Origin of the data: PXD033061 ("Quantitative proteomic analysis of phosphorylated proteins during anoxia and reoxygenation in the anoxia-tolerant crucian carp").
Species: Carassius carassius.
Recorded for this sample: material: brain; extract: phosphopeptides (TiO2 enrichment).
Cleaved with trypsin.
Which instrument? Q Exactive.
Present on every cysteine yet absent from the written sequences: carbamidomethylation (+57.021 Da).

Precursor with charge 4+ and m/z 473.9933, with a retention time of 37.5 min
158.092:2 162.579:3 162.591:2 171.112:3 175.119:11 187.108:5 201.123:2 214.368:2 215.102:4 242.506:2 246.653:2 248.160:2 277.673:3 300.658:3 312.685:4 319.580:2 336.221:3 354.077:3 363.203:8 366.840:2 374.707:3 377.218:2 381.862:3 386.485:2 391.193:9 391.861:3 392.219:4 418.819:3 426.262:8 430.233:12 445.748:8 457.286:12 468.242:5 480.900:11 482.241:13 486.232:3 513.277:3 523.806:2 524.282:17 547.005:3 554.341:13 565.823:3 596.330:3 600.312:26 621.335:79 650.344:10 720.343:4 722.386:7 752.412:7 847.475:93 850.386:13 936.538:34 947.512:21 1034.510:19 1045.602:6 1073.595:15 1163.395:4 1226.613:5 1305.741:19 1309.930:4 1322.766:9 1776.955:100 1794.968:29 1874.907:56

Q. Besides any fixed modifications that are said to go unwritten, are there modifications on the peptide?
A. Yes. Modification list: phosphorylation on S4.

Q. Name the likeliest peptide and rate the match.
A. RRLS(+79.97)EQLAHTPTTFR
Reliability: 99%

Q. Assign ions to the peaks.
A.
y1-NH3+	158.092
y1+	175.119
b4-H3PO4++	248.160
b5-H3PO4++	312.685
b9+++	391.193
b7++	482.241
y9-H2O++	513.277
y4+	524.282
y5+	621.335
y6+	722.386
b6-H3PO4+	752.412
b6+	850.386
b8-H3PO4+	936.538
b8+	1034.510
b9-H3PO4+	1073.595

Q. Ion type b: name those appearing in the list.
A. b6, b7, b8 and b9.

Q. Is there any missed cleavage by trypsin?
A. Cleavage did not occur after R1 and R2; the total is 2.

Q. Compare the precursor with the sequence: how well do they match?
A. The error is +1.2 ppm relative to the theoretical m/z of 473.9927.